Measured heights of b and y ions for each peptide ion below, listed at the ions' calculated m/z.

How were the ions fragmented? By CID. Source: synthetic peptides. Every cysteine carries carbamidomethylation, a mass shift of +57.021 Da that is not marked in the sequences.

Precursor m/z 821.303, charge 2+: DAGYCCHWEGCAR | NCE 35
244.093 1 b3
406.187 5 y3
407.156 5 b4
432.642 1 b7++
458.198 5 y7++
463.208 34 y4
538.213 4 y8++
567.187 3 b5
590.203 3 b9++
592.251 32 y5
618.229 22 y9++
699.760 26 y10++
727.217 3 b6
728.271 40 y11++
734.247 4 b12++
763.790 100 y12++
778.330 50 y6
864.276 21 b7
915.389 34 y7
1050.356 21 b8
1075.420 30 y8
1179.398 26 b9
1235.450 27 y9
1236.420 7 b10
1396.450 5 b11
1398.514 2 y10
1467.487 8 b12

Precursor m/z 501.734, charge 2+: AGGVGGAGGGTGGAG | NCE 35
186.087 9 b3
204.098 5 y3
261.119 14 y4
285.156 41 b4
342.177 23 b5
362.167 9 y5
399.199 18 b6
419.188 32 y6
470.236 100 b7
476.210 45 y7
527.257 18 b8
533.231 95 y8
584.279 18 b9
604.269 23 y9
641.300 14 b10
661.290 45 y10
718.311 91 y11
742.348 32 b11
799.369 18 b12
817.380 5 y12
856.391 73 b13

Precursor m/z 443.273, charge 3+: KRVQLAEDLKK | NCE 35
147.113 44 y1
313.211 11 b5++
348.729 22 b6++
352.203 11 y6++
388.292 67 y3
413.251 22 b7++
470.764 100 b8++
503.319 44 y4
527.306 44 b9++
591.354 89 b10++
600.359 78 y10++
632.361 56 y5
703.398 33 y6
1053.605 11 b9